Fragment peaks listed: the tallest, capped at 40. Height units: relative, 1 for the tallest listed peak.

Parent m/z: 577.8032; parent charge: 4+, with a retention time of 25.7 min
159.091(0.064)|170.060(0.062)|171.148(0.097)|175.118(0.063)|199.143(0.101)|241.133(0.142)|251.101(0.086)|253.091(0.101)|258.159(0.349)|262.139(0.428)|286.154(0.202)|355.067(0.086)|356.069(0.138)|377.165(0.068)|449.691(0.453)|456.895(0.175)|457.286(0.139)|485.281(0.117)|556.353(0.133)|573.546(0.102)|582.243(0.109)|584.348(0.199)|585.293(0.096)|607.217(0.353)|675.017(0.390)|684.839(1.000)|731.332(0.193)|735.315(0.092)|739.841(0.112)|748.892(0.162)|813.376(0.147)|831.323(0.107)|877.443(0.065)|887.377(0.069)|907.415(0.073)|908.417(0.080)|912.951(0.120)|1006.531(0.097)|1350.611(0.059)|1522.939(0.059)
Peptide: WVVVAEGAKPPAGPGGPHGSGPAGR (90%)
Modified residues: none | Chemical formula: C103H158N32O29 | Calculated mass: 2307.1872 Da | Mass error: -1.5 ppm | Matched intensity: 45% | Backbone bonds with an ion: 6 of 24 | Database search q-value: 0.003 | Order not fixed by the main ion series: W1-V2, E6-A8, P10-G24
Ion assignments:
159.091(0.064) imm. W|170.060(0.062) ?|171.148(0.097) internal VV-CO|175.118(0.063) y1|199.143(0.101) internal VV|241.133(0.142) ?|251.101(0.086) ?|253.091(0.101) ?|258.159(0.349) a2|262.139(0.428) ?|286.154(0.202) b2|355.067(0.086) ?|356.069(0.138) ?|377.165(0.068) ?|449.691(0.453) ?|456.895(0.175) y16^3+|457.286(0.139) ?|485.281(0.117) ?|556.353(0.133) ?|573.546(0.102) prec-NH3^4+|582.243(0.109) ?|584.348(0.199) ?|585.293(0.096) y20^3+|607.217(0.353) ?|675.017(0.390) y23^3+|684.839(1.000) y16^2+|731.332(0.193) ?|735.315(0.092) ?|739.841(0.112) ?|748.892(0.162) y17^2+|813.376(0.147) ?|831.323(0.107) ?|877.443(0.065) y20^2+|887.377(0.069) ?|907.415(0.073) ?|908.417(0.080) ?|912.951(0.120) y21^2+|1006.531(0.097) ?|1350.611(0.059) ?|1522.939(0.059) ?

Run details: Sample species: Mycolicibacterium smegmatis. Sample conditions: material: cells; genotype: wild type (untagged); time: stationary phase (24 h); medium: Middlebrook 7H9 with 0.2% glycerol and 0.05% Tween 80; extract: anti-FLAG immunoprecipitation eluate. Digest: trypsin. Spectra from Orbitrap Fusion Lumos, fragmentation method HCD.